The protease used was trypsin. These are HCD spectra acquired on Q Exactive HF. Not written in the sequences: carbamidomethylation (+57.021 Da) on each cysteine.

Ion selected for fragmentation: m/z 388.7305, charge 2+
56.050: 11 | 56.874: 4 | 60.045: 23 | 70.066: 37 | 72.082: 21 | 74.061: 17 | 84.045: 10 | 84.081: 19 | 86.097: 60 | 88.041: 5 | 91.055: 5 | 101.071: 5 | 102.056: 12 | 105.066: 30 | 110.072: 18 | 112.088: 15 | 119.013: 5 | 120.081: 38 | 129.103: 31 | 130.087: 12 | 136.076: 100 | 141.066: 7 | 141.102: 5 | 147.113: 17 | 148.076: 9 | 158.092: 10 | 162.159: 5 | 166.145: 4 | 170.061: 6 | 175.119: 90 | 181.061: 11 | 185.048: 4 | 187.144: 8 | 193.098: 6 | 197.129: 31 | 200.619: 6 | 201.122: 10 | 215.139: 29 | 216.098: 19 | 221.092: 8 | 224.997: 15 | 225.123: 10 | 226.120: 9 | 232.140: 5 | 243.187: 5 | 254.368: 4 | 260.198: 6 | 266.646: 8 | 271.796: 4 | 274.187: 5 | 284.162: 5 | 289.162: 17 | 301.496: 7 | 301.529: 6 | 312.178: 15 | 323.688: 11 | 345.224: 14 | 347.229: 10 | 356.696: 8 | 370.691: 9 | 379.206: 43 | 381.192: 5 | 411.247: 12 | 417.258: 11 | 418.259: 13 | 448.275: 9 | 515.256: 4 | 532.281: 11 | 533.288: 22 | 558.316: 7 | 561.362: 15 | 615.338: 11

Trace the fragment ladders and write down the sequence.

Precursor m/z 388.7305 at 2+ works out to 775.446 Da neutral mass.

y ions in order from the C-terminus, measured from water plus a proton (19.018):
y1 147.113: +128.095 = K
y2 260.198: +113.085 = L/I
y3 347.229: +87.031 = S
y4 448.275: +101.046 = T
y5 561.362: +113.087 = L/I
What remains between the final y ion and the whole peptide (MH+)? 215.09 = a gap that fits N + T, or Q + S (order open)

These singly charged ions give only part of the sequence: <215.09>LTSLK. L = Leu or Ile.

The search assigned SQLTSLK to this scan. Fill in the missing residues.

SQ weighs 215.091, for the gap of 215.09.
Calculated mass 775.444 Da; observed 775.446 Da.

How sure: probable
Marked peaks: 60.045 is a1+ | 74.061 is imm. T | 84.045 is imm. Q-NH3 | 84.081 is imm. K-NH3 | 86.097 is imm. L/I | 101.071 is imm. Q | 129.103 is y1-H2O+ | 130.087 is y1-NH3+ | 147.113 is y1+ | 216.098 is b2+ | 260.198 is y2+ | 347.229 is y3+ | 448.275 is y4+ | 561.362 is y5+